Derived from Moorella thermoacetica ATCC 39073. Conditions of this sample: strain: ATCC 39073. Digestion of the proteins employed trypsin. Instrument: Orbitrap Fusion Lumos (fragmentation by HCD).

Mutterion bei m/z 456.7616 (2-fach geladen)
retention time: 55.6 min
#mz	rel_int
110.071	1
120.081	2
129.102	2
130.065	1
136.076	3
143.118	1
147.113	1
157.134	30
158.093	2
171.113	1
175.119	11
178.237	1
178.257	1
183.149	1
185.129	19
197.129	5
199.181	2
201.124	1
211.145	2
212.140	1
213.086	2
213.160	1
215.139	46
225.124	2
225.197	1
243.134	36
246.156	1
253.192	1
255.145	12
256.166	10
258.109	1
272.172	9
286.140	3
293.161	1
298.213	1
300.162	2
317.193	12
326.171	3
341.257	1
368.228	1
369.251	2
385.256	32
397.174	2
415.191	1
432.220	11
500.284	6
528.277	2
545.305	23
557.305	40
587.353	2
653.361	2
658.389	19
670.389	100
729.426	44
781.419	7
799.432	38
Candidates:
1. IELGDLPR, 99%
Mods: none | Elemental formula: C40H69N11O13 | Matched intensity: 63% | Bond coverage: 7 of 7 | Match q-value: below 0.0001 | Precursor neutral mass: 911.509 Da | Order not fixed by the main ion series: none
Annotation: 143.118 internal LG-CO, 158.093 y1-NH3, 171.113 internal LG, 175.119 y1, 183.149 internal LP-CO, 211.145 internal LP, 215.139 a2, 225.124 b2-H2O, 243.134 b2, 255.145 y2-NH3, 272.172 y2, 286.140 internal LGD, 326.171 internal DLP, 368.228 y3-NH3, 385.256 y3, 500.284 y4, 557.305 y5, 653.361 y6-NH3, 670.389 y6, 781.419 y7-H2O, 799.432 y7
Further peaks fit a co-eluting peptide: ALALLDAAR (2+, m/z 457.28): 185.129 b2, 246.156 y2, 256.166 b3, 317.193 y3, 369.251 b4, 432.220 y4, 545.305 y5, 658.389 y6, 729.426 y7